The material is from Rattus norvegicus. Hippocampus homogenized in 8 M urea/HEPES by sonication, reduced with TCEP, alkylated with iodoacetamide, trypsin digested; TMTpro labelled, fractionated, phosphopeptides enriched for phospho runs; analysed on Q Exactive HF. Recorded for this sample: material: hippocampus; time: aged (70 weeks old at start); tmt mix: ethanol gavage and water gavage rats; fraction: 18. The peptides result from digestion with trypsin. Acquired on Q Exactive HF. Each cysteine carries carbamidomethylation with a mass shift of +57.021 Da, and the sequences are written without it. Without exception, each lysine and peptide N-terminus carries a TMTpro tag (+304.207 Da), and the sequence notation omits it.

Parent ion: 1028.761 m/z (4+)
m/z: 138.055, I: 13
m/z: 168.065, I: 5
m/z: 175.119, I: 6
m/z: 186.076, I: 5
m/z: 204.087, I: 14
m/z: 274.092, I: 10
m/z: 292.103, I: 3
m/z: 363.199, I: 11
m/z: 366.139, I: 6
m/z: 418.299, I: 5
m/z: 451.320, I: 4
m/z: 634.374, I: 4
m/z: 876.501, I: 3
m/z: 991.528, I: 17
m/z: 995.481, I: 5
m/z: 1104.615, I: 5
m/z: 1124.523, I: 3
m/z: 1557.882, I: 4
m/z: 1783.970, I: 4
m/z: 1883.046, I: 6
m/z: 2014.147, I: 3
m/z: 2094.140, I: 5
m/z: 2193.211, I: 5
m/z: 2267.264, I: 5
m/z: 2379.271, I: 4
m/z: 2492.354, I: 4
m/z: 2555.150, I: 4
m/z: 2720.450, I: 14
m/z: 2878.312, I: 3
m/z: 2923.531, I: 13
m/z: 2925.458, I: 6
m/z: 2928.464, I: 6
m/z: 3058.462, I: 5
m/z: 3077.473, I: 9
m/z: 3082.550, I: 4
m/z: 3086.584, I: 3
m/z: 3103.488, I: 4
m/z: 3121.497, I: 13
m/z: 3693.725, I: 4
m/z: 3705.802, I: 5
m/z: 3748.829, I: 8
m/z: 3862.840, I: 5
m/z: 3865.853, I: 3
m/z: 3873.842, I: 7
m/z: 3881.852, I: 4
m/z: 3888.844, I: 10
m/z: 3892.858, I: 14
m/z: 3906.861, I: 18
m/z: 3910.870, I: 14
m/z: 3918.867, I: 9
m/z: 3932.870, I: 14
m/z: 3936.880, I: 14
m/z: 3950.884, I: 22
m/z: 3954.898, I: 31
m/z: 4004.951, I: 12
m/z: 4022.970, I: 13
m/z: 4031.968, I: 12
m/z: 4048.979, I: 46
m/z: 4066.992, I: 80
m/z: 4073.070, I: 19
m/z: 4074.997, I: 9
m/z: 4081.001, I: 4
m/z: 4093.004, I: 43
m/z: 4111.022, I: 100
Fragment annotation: y1 = 175.119 | y3 = 363.199 | b1 = 418.299 | b3 = 634.374 | b5 = 876.501 | b6 = 991.528 | y8 = 995.481 | b7 = 1104.615 | y9 = 1124.523 | b11 = 1557.882 | b13 = 1783.970 | b14 = 1883.046 | b16 = 2094.140 | b17 = 2193.211 | b20 = 2492.354 | y22 = 2555.150 | y25-17 = 2878.312 | y27-18 = 3103.488 | y27 = 3121.497
Best hit: LSELEDLLPSRPEVPNVIGETEEVELQEFDSTR and a calcium ion in place of two protons (+37.947 Da), position not fixed by the fragments
Estimated probability: 40%
Alternatives: none of these - 60%